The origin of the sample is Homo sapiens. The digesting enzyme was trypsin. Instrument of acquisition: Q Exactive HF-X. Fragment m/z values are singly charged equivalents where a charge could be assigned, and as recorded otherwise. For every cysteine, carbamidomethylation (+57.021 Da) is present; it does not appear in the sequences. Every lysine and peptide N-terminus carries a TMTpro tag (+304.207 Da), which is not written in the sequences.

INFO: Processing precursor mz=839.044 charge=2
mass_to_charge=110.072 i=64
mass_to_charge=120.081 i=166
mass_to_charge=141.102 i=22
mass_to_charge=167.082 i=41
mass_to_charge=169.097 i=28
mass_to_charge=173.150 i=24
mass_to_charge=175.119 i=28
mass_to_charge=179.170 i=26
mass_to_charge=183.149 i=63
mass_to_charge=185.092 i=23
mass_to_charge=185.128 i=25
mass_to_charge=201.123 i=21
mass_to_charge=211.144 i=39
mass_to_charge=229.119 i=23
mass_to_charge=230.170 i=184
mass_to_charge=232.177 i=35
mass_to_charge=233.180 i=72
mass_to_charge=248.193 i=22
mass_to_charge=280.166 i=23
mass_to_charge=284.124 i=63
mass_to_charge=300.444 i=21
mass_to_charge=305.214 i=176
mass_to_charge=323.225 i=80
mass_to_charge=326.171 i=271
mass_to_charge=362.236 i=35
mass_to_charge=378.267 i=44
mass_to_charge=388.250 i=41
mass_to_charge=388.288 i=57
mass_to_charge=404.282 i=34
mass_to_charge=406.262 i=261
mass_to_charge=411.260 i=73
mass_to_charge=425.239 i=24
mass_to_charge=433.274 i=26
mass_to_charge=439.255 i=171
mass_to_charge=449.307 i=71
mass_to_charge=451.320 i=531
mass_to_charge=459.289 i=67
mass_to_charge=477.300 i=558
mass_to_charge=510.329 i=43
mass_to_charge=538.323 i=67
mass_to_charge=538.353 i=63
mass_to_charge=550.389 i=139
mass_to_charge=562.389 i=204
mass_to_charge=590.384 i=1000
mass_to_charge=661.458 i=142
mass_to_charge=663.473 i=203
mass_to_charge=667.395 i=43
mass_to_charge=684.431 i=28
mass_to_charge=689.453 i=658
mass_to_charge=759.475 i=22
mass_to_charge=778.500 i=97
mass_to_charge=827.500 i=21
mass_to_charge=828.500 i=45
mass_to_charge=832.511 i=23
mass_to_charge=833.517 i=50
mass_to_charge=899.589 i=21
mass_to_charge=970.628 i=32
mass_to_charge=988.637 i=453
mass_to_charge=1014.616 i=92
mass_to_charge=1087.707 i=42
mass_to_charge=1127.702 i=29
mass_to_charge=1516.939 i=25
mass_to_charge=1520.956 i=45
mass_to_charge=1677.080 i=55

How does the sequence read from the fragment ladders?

The precursor has m/z 839.044 and charge 2+, which gives a neutral mass of 1676.073 Da.

y-ion series, C-terminus onward, starting at 19.018 (water plus a proton):
y1 451.320: +432.302 = K(+304.21)
y2 550.389: +99.069 = V
y3 663.473: +113.084 = L/I
y4 778.500: +115.027 = D
y6 988.637: +210.137 = possibly L/I + P
y7 1087.707: +99.070 = V
Intact peptide (MH+) less the final y ion: 589.37 = possibly V + W, after taking off the terminal +304.21

b ladder as read from the N-terminus, with a proton (1.007) as the base:
b1 406.262: +405.255 = T with the terminal +304.21
b2 477.300: +71.038 = A
b3 590.384: +113.084 = L/I
b4 689.453: +99.069 = V
b6 899.589: +210.136 = possibly L/I + P
b7 1014.616: +115.027 = D
b8 1127.702: +113.086 = L/I
From the last b ion up to MH+ less water: 531.37 = possibly K(+304.21) + V

From these steps alone: TALV<210.136>DLVK. Mass does not tell L from I, so L stands for either.

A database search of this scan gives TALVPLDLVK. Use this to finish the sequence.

The gap of 210.136 is PL, calculated 210.137.
Its calculated mass is 1676.073 Da, and the precursor gives 1676.073.

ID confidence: almost certain, 99%
Assignments: b3+ 590.384, b4+ 689.453, b2+ 477.300, y1+ 451.320, y6+ 988.637, internal-PLD 326.171, b1+ 406.262, a3+ 562.389, y3+ 663.473, tag ion 305.214, internal-PLDL 439.255, a4+ 661.458, y2+ 550.389, y4+ 778.500, b7+ 1014.616, a2+ 449.307, b2-H2O+ 459.289, internal-PLDLV 538.323, internal-PL-CO 183.149, prec+ 1677.080, a1+ 378.267, y7+ 1087.707, internal-PL 211.144, y6-H2O+ 970.628, b8+ 1127.702, internal-AL 185.128, internal-VPLD 425.239, internal-LD 229.119, b6+ 899.589, internal-LD-CO 201.123